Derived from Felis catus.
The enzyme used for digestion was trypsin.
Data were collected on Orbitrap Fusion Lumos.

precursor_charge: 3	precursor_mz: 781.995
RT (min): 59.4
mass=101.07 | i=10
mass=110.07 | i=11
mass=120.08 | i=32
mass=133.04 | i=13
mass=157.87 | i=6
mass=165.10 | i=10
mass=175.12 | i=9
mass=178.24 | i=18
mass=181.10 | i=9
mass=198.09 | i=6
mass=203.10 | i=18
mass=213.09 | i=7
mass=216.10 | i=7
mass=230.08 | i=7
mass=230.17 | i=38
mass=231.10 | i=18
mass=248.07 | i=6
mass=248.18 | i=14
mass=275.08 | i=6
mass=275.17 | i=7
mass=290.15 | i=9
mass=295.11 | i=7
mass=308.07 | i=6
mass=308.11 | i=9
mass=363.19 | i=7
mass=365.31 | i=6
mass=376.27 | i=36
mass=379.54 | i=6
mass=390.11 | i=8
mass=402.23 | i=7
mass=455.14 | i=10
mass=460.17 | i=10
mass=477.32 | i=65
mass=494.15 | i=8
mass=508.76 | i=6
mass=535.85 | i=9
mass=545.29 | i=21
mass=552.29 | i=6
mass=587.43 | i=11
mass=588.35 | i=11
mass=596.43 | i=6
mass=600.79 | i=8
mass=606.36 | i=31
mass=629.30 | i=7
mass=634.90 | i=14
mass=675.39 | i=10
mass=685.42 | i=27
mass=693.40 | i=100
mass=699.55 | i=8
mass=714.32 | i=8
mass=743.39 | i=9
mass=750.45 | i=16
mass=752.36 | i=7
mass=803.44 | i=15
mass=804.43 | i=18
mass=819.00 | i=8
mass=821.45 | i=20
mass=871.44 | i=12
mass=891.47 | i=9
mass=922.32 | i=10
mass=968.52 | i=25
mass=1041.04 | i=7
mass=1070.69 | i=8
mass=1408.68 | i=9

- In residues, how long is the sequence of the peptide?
  Residues: 17.

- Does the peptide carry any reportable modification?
  Yes, list carbamidomethylation on C5, carbamidomethylation on C10, oxidation on M11 and a TMT 6/10/11-plex tag on K17.

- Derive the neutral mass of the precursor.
  2342.963 Da. Working: subtract the proton mass 1.00728 from the m/z, then multiply by 3.

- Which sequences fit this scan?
  TENDC(cam)SSQFC(cam)M(ox)FQSETK(tmt) (confident)

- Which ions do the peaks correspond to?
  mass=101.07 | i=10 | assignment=immonium Q
mass=110.07 | i=11 | assignment=unassigned
mass=120.08 | i=32 | assignment=immonium F
mass=133.04 | i=13 | assignment=immonium C(cam)
mass=157.87 | i=6 | assignment=unassigned
mass=165.10 | i=10 | assignment=unassigned
mass=175.12 | i=9 | assignment=unassigned
mass=178.24 | i=18 | assignment=unassigned
mass=181.10 | i=9 | assignment=unassigned
mass=198.09 | i=6 | assignment=int SQ-H2O
mass=203.10 | i=18 | assignment=a2
mass=213.09 | i=7 | assignment=b2-H2O
mass=216.10 | i=7 | assignment=int SQ
mass=230.08 | i=7 | assignment=int ND
mass=230.17 | i=38 | assignment=tag ion
mass=231.10 | i=18 | assignment=b2
mass=248.07 | i=6 | assignment=int C(cam)S
mass=248.18 | i=14 | assignment=unassigned
mass=275.08 | i=6 | assignment=unassigned
mass=275.17 | i=7 | assignment=unassigned
mass=290.15 | i=9 | assignment=unassigned
mass=295.11 | i=7 | assignment=int M(ox)F
mass=308.07 | i=6 | assignment=int C(cam)M(ox)
mass=308.11 | i=9 | assignment=int FC(cam)
mass=363.19 | i=7 | assignment=unassigned
mass=365.31 | i=6 | assignment=unassigned
mass=376.27 | i=36 | assignment=y1
mass=379.54 | i=6 | assignment=unassigned
mass=390.11 | i=8 | assignment=int NDC(cam)
mass=402.23 | i=7 | assignment=y5-H2O++
mass=455.14 | i=10 | assignment=int FC(cam)M(ox)
mass=460.17 | i=10 | assignment=b4
mass=477.32 | i=65 | assignment=y2
mass=494.15 | i=8 | assignment=unassigned
mass=508.76 | i=6 | assignment=unassigned
mass=535.85 | i=9 | assignment=unassigned
mass=545.29 | i=21 | assignment=unassigned
mass=552.29 | i=6 | assignment=unassigned
mass=587.43 | i=11 | assignment=unassigned
mass=588.35 | i=11 | assignment=y3-H2O
mass=596.43 | i=6 | assignment=unassigned
mass=600.79 | i=8 | assignment=unassigned
mass=606.36 | i=31 | assignment=y3
mass=629.30 | i=7 | assignment=y8-H2O++
mass=634.90 | i=14 | assignment=unassigned
mass=675.39 | i=10 | assignment=y4-H2O
mass=685.42 | i=27 | assignment=unassigned
mass=693.40 | i=100 | assignment=y4
mass=699.55 | i=8 | assignment=unassigned
mass=714.32 | i=8 | assignment=unassigned
mass=743.39 | i=9 | assignment=unassigned
mass=750.45 | i=16 | assignment=unassigned
mass=752.36 | i=7 | assignment=unassigned
mass=803.44 | i=15 | assignment=y5-H2O
mass=804.43 | i=18 | assignment=y5-NH3
mass=819.00 | i=8 | assignment=unassigned
mass=821.45 | i=20 | assignment=y5
mass=871.44 | i=12 | assignment=unassigned
mass=891.47 | i=9 | assignment=unassigned
mass=922.32 | i=10 | assignment=b8
mass=968.52 | i=25 | assignment=y6
mass=1041.04 | i=7 | assignment=unassigned
mass=1070.69 | i=8 | assignment=unassigned
mass=1408.68 | i=9 | assignment=unassigned

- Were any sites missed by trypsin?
  Missed cleavages: none.